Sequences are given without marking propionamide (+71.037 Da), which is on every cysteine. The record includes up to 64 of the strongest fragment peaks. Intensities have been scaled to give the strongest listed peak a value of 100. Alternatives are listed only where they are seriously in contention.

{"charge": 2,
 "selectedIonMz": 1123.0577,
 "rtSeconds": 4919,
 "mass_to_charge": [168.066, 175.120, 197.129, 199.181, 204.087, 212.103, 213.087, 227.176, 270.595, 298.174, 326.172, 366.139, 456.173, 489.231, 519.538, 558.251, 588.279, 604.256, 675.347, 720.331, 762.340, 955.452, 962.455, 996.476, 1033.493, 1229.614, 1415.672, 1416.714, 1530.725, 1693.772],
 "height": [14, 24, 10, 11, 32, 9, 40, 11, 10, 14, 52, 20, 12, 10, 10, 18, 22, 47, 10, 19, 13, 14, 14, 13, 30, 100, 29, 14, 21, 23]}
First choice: LLPDIYDWPVALENW(+15.99)EQK
How sure: very low
Neutral mass: 2244.101 Da
Marked peaks: y10 1229.614; int. LPD 326.172; int. PDIYD 604.256; int. PD 213.087; y8 1033.493; y11 1415.672; y13 1693.772; y4-H2O 588.279; y12 1530.725; y5 720.331; y7 962.455; b2 227.176; a2 199.181; int. PV 197.129; int. PDIY 489.231

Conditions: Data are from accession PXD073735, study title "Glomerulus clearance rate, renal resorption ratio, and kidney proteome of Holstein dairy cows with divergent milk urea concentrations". Species sampled: Bos taurus. Sample conditions: strain: German Holstein; material: kidney cortex and medulla; medium: total mixed ration, 15% crude protein. Protein digestion was performed with trypsin. Recorded on Q Exactive HF.